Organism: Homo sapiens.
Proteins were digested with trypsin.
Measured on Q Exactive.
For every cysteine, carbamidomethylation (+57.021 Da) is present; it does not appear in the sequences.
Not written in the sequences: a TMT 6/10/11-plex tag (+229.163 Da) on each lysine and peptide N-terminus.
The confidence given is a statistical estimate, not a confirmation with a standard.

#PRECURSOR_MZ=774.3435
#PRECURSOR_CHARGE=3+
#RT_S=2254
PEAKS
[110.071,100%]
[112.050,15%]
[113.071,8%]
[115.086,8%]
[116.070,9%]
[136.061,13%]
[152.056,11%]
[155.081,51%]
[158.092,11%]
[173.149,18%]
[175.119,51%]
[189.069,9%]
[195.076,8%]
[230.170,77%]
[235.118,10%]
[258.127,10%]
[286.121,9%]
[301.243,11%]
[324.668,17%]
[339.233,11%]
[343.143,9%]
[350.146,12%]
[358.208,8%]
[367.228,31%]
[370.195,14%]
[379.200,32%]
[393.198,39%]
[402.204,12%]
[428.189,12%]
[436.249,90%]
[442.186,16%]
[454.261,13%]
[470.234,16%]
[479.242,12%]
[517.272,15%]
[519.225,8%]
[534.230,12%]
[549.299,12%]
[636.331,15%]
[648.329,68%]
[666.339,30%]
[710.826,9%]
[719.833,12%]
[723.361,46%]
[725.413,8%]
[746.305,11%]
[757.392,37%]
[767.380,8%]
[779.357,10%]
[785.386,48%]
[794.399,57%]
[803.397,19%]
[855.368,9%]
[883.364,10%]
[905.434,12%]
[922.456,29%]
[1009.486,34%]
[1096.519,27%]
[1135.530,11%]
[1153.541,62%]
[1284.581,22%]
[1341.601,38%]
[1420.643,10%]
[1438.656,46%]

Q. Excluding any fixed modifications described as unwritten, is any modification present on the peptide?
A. Yes, the peptide bears phosphorylation on S2.

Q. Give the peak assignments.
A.
imm(H) 110.071
PG internal 155.081
y1-NH3 158.092
y1 175.119
GM internal 189.069
intact tag 230.170
HP internal 235.118
PGM internal 286.121
b4-H3PO4(2+) 324.668
a1 339.233
PGMG internal 343.143
PDH internal 350.146
y3-NH3 358.208
b1 367.228
b5-H3PO4(2+) 393.198
b2-H3PO4 436.249
b5(2+) 442.186
b7-H3PO4(2+) 470.234
b7(2+) 519.225
b2 534.230
y5 549.299
y6 636.331
b4-H3PO4 648.329
y15-H2O(2+) 710.826
y15(2+) 719.833
y7 723.361
b4 746.305
y16-H2O(2+) 779.357
b5-H3PO4 785.386
y8 794.399
a5 855.368
b5 883.364
y9-NH3 905.434
y9 922.456
y10 1009.486
y11 1096.519
y12-H2O 1135.530
y12 1153.541
y13 1284.581
y14 1341.601
y15-H2O 1420.643
y15 1438.656

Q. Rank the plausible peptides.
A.
- HS(ph)PDHPGMGSSQASSSSSLR, probability 0.99

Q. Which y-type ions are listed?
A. y1, y5, y6, y7, y8, y9, y10, y11, y12, y13, y14 and y15.

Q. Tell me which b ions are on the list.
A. b1, b2, b4, b5 and b7.

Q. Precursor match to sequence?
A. Calculated m/z 774.3442 implies an error of -0.8 ppm.